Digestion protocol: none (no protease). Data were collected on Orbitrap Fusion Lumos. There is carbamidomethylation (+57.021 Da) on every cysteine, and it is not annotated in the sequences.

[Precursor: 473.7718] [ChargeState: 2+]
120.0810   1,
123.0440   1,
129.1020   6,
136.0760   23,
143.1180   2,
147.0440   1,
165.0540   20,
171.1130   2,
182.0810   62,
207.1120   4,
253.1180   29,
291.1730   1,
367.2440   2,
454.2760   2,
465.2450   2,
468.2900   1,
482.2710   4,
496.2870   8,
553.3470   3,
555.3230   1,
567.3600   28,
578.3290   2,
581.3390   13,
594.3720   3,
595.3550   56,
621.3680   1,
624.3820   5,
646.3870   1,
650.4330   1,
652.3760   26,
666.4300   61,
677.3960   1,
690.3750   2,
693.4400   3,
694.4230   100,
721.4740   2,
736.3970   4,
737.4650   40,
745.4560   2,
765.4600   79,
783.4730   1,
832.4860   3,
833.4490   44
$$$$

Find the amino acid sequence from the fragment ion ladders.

The precursor, m/z 473.7718 with charge state 2+, has neutral mass 945.529 Da.

y fragments, read from the C-terminus, starting with one water and one proton (19.018):
y1 182.0810: +163.0632 = Y
y2 253.1180: +71.0370 = A
y(n) 736.3970: +483.2790 = an unread stretch
y(n) 833.4490: +97.0520 = P
From: last y ion; to: whole peptide (MH+); difference: 113.09 = L/I

b series, read from the N-terminus, starting from a proton (1.007):
b(n) 367.2440: +366.2367 = an unread stretch
b(n) 496.2870: +129.0430 = E
b(n) 595.3550: +99.0680 = V
b(n) 694.4230: +99.0680 = V
b(n) 765.4600: +71.0370 = A
MH+ less water exceeds the last b ion by 163.07, corresponding to Y

Joining the ladders at b 367.2440 and y 736.3970: 156.10 = R

The assignment is IPREVVAY, and calculation gives its mass as 945.528 Da. The ladders do not distinguish L from I.

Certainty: high, 95%
Interpreted peaks: 182.0810 [y1] | 253.1180 [y2] | 736.3970 [y6] | 833.4490 [y7] | 367.2440 [b3] | 496.2870 [b4] | 595.3550 [b5] | 694.4230 [b6] | 765.4600 [b7] | 578.3290 [b5-17] | 677.3960 [b6-17] | 468.2900 [a4] | 567.3600 [a5] | 666.4300 [a6] | 737.4650 [a7] | 143.1180 [int VA-28] | 171.1130 [int VA] | 482.2710 [int PREV] | 581.3390 [int PREVV] | 652.3760 [int PREVVA] | 136.0760 [imm Y]